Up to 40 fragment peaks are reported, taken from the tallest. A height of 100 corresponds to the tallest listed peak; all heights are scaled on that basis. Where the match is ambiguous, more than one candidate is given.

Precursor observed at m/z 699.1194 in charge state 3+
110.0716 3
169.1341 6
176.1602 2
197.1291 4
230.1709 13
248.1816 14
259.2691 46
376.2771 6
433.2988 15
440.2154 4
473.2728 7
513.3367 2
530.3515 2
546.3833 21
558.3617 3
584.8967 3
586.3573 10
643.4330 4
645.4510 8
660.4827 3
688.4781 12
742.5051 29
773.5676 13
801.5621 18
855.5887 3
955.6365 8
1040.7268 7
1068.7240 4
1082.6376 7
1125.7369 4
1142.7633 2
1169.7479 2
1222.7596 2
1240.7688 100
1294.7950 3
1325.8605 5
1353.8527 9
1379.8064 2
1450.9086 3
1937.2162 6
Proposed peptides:
- [TMT6plex]-TK[TMT6plex]IPGLGDIPVLGK[TMT6plex], 0.99
Modifications: a TMT 6/10/11-plex tag on the N-terminus, a TMT 6/10/11-plex tag on K2 and a TMT 6/10/11-plex tag on K14 | Explained intensity: 72% | Backbone bonds with an ion: 11 of 13 | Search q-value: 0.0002 | Protein match: Guanosine ABC transporter permease protein NupQ (nupQ, O05255) | Residues: 135-148 | Stretches of unproven order: T1-K2, P4-G5
Explained peaks:
169.1341  internal-PV-CO
197.1291  internal-PV
230.1709  whole tag
376.2771  y1
433.2988  y2
440.2154  internal-PGLGD
546.3833  y3
645.4510  y4
660.4827  a2
688.4781  b2
742.5051  y5
773.5676  a3
801.5621  b3
855.5887  y6
955.6365  b5
1040.7268  a6
1068.7240  b6
1125.7369  b7
1222.7596  b8-H2O
1240.7688  b8
1294.7950  y11
1325.8605  a9
1353.8527  b9
1450.9086  b10

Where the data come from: Material from Bacillus subtilis PY79 was analysed. Digestion protease: trypsin. Instrument: Orbitrap Fusion.